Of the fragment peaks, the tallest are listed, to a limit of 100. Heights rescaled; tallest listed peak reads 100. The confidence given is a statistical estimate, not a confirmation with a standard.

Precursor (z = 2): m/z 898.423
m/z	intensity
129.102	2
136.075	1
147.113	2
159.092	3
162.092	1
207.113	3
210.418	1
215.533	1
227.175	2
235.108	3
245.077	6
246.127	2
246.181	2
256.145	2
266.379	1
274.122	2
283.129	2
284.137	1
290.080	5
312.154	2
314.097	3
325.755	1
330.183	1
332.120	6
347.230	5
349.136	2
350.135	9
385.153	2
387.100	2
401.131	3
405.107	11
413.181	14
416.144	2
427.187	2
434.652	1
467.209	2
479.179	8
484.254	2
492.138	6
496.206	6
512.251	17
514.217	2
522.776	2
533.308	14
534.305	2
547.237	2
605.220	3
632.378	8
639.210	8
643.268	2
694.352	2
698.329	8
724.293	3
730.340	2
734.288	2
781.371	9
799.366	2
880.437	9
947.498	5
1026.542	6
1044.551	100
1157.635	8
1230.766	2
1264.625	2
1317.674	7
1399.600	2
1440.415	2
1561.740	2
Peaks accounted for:
y1 147.113
y2 246.181
y3 347.230
y4 533.308
y5 632.378
y7 947.498
y8 1044.551
y8 2+ 522.776
y9 1157.635
y10 1317.674
y12 1561.740
y12 2+ 781.371
b2 235.108
b3 350.135
b4 479.179
b5 639.210
y1-H2O 129.102
y8-H2O 1026.542
b6-H2O 734.288
a2 207.113
internal DE 245.077
internal C[Carbamidomethyl]I-CO 246.127
internal PW-CO 256.145
internal C[Carbamidomethyl]I 274.122
internal PW 284.137
internal EC[Carbamidomethyl] 290.080
internal DEC[Carbamidomethyl]-H2O 387.100
internal DEC[Carbamidomethyl] 405.107
internal PWE 413.181
internal SDEC[Carbamidomethyl] 492.138
internal PWEV 512.251
internal PWEVW 698.329
immonium W 159.092
Match: FSDEC[Carbamidomethyl]IPWEVWTVK
Assignment confidence: 0.99
Monoisotopic mass: 1794.8287 Da
Explained intensity: 78%
Backbone bonds with an ion: 11 of 13
From protein: Autophagy-related protein 101 (ATG101, Q9BSB4)
Taxon: Homo sapiens
Precursor neutral mass: 1794.831 Da

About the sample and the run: Origin (species): Homo sapiens. Recorded for this sample: run type: fraction series; strain: MHCC97H; material: cells; health: hepatocellular carcinoma; method: Q Exactive, data-dependent LC-MS/MS; fraction: fraction 10. Fragmentation | HCD.